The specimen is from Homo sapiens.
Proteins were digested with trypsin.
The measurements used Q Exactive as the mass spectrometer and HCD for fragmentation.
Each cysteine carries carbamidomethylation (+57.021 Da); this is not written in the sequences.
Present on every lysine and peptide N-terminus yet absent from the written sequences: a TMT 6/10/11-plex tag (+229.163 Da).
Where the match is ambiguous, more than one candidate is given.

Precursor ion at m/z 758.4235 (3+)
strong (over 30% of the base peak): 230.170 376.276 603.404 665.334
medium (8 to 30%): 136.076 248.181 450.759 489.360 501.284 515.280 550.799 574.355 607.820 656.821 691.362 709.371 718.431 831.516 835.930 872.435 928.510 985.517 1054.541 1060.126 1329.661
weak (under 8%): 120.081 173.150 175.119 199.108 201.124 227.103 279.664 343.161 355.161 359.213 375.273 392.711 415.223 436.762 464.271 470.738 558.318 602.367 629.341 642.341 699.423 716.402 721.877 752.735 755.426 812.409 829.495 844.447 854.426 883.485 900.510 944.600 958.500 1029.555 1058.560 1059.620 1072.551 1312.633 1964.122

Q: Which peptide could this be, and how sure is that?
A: GRDTLQEANDILN(+0.98)NLK, almost certain

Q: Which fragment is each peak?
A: {"230.170": "whole tag", "279.664": "b3²⁺", "343.161": "internal NDI", "376.276": "y1", "450.759": "b6²⁺", "489.360": "y2", "515.280": "b7²⁺", "550.799": "b8²⁺", "558.318": "b3", "603.404": "y3", "607.820": "b9²⁺", "642.341": "b4-NH3", "656.821": "b10-NH3²⁺", "665.334": "b10²⁺", "718.431": "y4", "721.877": "b11²⁺", "755.426": "b5-NH3", "831.516": "y5", "835.930": "b13²⁺", "883.485": "b6-NH3", "900.510": "b6", "944.600": "y6", "985.517": "y15-NH3²⁺", "1029.555": "b7", "1059.620": "y7", "1312.633": "b10-NH3", "1329.661": "b10"}